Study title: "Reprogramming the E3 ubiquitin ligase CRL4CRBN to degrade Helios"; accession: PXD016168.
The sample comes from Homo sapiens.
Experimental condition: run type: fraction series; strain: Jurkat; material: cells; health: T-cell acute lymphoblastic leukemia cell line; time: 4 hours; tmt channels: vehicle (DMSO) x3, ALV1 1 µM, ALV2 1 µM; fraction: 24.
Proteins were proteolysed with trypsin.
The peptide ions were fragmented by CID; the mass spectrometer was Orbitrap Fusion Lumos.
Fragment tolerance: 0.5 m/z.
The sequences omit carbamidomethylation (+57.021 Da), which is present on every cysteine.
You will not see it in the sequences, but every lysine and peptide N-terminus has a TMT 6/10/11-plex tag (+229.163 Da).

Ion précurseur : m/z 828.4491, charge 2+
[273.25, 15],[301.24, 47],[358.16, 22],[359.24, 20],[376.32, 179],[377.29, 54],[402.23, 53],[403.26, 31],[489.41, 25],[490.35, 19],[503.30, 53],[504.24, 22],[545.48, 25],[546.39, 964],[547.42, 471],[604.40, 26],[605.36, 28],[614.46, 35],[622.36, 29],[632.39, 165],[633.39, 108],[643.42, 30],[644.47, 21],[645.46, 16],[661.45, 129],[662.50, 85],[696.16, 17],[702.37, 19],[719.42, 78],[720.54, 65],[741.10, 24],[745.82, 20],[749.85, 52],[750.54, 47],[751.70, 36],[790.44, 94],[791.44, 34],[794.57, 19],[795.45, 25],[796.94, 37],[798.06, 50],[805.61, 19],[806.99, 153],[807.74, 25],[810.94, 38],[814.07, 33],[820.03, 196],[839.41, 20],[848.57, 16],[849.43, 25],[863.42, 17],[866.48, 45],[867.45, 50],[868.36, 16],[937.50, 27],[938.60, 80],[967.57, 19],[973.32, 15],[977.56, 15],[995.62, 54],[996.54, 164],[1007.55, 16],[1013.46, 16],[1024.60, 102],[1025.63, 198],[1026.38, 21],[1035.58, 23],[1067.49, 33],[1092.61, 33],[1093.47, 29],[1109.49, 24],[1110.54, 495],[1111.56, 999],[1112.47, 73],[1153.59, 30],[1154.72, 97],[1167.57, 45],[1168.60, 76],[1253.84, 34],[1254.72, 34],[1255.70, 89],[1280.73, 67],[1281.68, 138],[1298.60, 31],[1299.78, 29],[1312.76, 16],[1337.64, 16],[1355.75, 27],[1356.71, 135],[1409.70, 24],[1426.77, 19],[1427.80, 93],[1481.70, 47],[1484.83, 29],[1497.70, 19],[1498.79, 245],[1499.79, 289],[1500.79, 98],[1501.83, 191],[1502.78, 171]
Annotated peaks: 376.32 y1+ +K | 489.41 y2+ +L | 546.39 y3+ +G | 661.45 y4+ +D | 790.44 y5+ +E | 937.50 y6+ +F | 1024.60 y7+ +S | 1153.59 y8+ +E | 1355.75 y10+ +TT | 301.24 b1+ +A | 402.23 b2+ +T | 503.30 b3+ +T | 632.39 b4+ +E | 719.42 b5+ +S | 866.48 b6+ +F | 995.62 b7+ +E | 1110.54 b8+ +D | 1167.57 b9+ +G | 1280.73 b10+ +L | 643.42 y4-H2O+ | 614.46 b4-H2O+ | 977.56 b7-H2O+ | 1092.61 b8-H2O+ | 273.25 a1+ | 604.40 a4+ | 377.29 y1+ isotope | 504.24 b3+ isotope | 547.42 y3+ isotope | 791.44 y5+ isotope
Hits:
* ATTESFEDGLK (secure, 99%)
Modified residues: only the fixed ones
Molecular formula: C67[13C]8H120N14[15N]2O25
Mass error: +1.0 ppm
Bond coverage: 10 of 10
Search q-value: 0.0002
Protein match: Nuclear receptor corepressor 1 (NCOR1, O75376)
Protein's organism: Homo sapiens
Residues the ladder does not order: none